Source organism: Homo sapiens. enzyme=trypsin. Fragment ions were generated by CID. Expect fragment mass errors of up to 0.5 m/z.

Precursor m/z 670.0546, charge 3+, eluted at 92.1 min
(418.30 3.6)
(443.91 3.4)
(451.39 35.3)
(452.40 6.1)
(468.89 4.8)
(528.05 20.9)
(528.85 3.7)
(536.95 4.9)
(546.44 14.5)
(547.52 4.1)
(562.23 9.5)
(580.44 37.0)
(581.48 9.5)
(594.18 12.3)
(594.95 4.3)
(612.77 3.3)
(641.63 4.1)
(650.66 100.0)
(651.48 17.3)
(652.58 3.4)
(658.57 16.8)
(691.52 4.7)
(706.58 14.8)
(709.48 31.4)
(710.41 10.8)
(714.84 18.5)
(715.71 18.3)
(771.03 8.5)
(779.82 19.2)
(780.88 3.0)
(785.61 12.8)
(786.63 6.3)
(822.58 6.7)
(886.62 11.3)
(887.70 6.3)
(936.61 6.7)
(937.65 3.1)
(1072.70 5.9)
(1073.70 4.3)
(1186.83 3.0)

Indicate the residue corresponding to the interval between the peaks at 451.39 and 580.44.
The match is glutamate (E): gap 129.05, residue mass 129.04.

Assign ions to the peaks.
mz,ion
418.30,b1
443.91,b6 2+
451.39,y1
452.40,y1 isotope
468.89,y5 2+
528.05,b7-H2O 2+
536.95,b7 2+
546.44,b2
547.52,b2 isotope
562.23,y6 2+
580.44,y2
581.48,y2 isotope
594.18,b8 2+
641.63,b9-H2O 2+
650.66,b9 2+
691.52,y3-H2O
709.48,y3
710.41,y3 isotope
714.84,b10 2+
779.82,b11 2+
785.61,b5
786.63,b5 isotope
822.58,y4
886.62,b6
887.70,b6 isotope
936.61,y5
937.65,y5 isotope
1072.70,b7
1073.70,b7 isotope
1186.83,b8

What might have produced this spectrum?
[TMTpro]-LQPAATWNLEEK[TMTpro] [99%]